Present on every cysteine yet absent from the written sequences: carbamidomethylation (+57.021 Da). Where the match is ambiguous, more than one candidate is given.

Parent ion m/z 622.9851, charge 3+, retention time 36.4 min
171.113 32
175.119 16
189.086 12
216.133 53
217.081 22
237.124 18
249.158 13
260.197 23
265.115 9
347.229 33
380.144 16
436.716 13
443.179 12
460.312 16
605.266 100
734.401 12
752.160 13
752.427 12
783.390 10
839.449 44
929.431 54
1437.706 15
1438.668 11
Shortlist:
- VAMKPSEEGVSEYLSKL: 99%
Modified residues: none
Elemental formula: C82H135N19O28S
Monoisotopic mass: 1865.9445 Da
Error: -5.9 ppm
Intensity explained: 64%
Backbone bonds with an ion: 8 of 16
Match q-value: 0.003
Stretches of unproven order: V1-A2, M3-K4, P5-E8, S11-Y13, K16-L17
Ion assignments: b9 at 929.43, int SK at 216.13, y7 at 839.45, y3 at 347.23, b2 at 171.11, y2 at 260.20, int SE at 217.08, int SEY at 380.14, y4 at 460.31, y13 at 1437.71, b8++ at 436.72, y6-H2O at 734.40, int SE-CO at 189.09, int PSEE at 443.18

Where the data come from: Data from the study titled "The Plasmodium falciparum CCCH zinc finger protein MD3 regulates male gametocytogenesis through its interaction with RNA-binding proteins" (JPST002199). Recorded for this sample: organism: Plasmodium falciparum. The peptides result from digestion with trypsin. Fragmentation method: HCD.